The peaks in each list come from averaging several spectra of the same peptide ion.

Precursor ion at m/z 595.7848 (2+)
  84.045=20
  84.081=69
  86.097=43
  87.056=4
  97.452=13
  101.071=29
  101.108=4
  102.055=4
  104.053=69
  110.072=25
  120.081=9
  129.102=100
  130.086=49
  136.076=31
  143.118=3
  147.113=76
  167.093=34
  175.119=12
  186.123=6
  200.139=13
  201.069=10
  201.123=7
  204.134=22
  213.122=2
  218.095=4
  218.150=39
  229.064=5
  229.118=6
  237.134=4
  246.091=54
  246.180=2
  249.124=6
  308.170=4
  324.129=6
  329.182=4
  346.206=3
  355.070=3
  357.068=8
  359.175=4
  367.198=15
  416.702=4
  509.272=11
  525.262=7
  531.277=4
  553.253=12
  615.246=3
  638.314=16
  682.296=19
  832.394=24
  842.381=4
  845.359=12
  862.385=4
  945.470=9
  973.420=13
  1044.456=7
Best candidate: MNLH(cam)EYQAK - 0.99
Formula: C51H79N15O16S | Calculated mass: 1189.5550 Da | Cleavages seen: 7 of 8 | From protein: Succinate--CoA ligase [ADP-forming] subunit beta (sucC, P0A836) | Location: 1-9 | Organism: Escherichia coli
Fragment assignments: 84.045 (immonium E-H2O) | 84.081 (immonium K-NH3) | 86.097 (immonium L/I) | 87.056 (immonium N) | 101.071 (immonium Q) | 101.108 (immonium K) | 102.055 (immonium E) | 104.053 (immonium M) | 110.072 (immonium H) | 129.102 (y1-H2O) | 130.086 (y1-NH3) | 136.076 (immonium Y) | 147.113 (y1) | 200.139 (y2-H2O) | 201.123 (y2-NH3) | 218.095 (a2) | 218.150 (y2) | 229.064 (b2-NH3) | 246.091 (b2) | 308.170 (internal LH(cam)) | 324.129 (internal H(cam)E) | 329.182 (y3-NH3) | 346.206 (y3) | 359.175 (b3) | 416.702 (y6²⁺) | 509.272 (y4) | 525.262 (a4) | 553.253 (b4) | 615.246 (internal H(cam)EYQ) | 638.314 (y5) | 682.296 (b5) | 832.394 (y6) | 845.359 (b6) | 945.470 (y7) | 973.420 (b7) | 1044.456 (b8)

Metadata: The sample originates from Escherichia coli. The spectra were recorded with HCD fragmentation.